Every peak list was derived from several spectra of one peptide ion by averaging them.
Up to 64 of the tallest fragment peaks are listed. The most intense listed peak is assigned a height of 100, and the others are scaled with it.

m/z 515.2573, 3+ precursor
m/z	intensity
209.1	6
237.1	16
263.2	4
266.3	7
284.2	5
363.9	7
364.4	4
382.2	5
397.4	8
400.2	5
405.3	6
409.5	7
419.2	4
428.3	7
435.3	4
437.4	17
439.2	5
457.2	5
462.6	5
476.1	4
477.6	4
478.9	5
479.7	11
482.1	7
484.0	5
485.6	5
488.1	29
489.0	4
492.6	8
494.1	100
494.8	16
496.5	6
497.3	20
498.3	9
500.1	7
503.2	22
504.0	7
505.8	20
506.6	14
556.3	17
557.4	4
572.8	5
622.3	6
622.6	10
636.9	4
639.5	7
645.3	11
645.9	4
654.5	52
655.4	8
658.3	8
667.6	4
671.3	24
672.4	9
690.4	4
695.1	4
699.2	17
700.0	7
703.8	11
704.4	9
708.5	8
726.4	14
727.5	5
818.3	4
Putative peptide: HVYGVDM[+15.9949]SEIIHK
Conf.: confident
Chemical formula: C68H106N18O21S
Matched intensity: 37%
From protein: Protein arginine N-methyltransferase 1 (rmt1, Q9URX7)
Residues whose order the peaks leave open: E9-I11
Labelled peaks: 209.1: a2 | 237.1: b2 | 284.2: y2 | 400.2: b3 | 437.4: y7^2 | 439.2: b4-18 | 457.2: b4 | 494.8: y8^2 | 556.3: b5 | 557.4: b5 13C | 572.8: y10^2 | 639.5: y5 | 645.3: y11-18^2 | 654.5: y11^2 | 671.3: b6 | 672.4: b6 13C | 699.2: b12^2 | 703.8: y12^2 | 726.4: y6 | 727.5: y6 13C | 818.3: b7

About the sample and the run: In terms of species, the sample is from Schizosaccharomyces pombe. Fragmentation | CID. MS2 resolution: low (0.5 m/z tolerance).